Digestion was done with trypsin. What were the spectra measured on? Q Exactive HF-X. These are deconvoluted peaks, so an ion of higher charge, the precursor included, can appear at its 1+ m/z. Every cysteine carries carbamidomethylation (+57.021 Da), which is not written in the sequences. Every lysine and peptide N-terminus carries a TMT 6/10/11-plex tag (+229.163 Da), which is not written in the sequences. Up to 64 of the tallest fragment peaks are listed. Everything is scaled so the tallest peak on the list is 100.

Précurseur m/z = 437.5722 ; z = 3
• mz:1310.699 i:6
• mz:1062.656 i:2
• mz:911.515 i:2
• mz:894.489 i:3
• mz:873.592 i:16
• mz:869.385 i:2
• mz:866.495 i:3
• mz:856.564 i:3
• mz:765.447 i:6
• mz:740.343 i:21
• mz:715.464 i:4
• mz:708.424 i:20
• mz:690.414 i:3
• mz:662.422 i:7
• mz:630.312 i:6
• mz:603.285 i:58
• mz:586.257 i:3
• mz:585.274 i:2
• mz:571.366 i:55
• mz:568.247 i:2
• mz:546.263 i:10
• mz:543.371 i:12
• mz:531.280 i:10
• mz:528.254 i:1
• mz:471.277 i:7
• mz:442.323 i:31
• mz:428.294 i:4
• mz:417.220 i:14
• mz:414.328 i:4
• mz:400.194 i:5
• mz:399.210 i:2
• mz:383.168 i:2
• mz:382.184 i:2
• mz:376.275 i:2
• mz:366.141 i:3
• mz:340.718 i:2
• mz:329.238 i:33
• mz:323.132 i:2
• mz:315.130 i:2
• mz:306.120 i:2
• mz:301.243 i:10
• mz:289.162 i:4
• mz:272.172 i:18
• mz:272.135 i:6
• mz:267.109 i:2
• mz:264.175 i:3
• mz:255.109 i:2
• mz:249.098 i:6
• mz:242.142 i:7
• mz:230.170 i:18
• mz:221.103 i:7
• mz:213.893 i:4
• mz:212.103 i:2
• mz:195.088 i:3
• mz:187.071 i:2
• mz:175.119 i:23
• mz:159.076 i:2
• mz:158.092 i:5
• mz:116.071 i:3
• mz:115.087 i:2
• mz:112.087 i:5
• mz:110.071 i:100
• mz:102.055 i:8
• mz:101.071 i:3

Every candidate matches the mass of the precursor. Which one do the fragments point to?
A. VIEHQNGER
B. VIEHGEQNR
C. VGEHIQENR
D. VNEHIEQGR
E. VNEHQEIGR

VIEHGEQNR, listed as B.

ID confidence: 99%
Peak assignments:
imm H: 110.071
y5: 603.285
b3: 571.366
b1: 329.238
b2: 442.323
y1: 175.119
y6: 740.343
b4: 708.424
intact tag: 230.170
y3: 417.220
a3: 543.371
y4: 546.263
a1: 301.243
imm E: 102.055
p: 1310.699
internal-EH-18: 249.098
b5: 765.447
y2-17: 272.135
y3-17: 400.194
imm R-17: 112.087
y1-17: 158.092
a2: 414.328
y2: 289.162
y5-17: 586.257
b6: 894.489
b4-18: 690.414
internal-HG: 195.088
imm Q: 101.071
a6: 866.495
internal-EH: 267.109
internal-GE: 187.071
y7: 869.385
y5-18: 585.274
internal-GE-28: 159.076
internal-GEQ: 315.130
y3-18: 399.210
y4-18: 528.254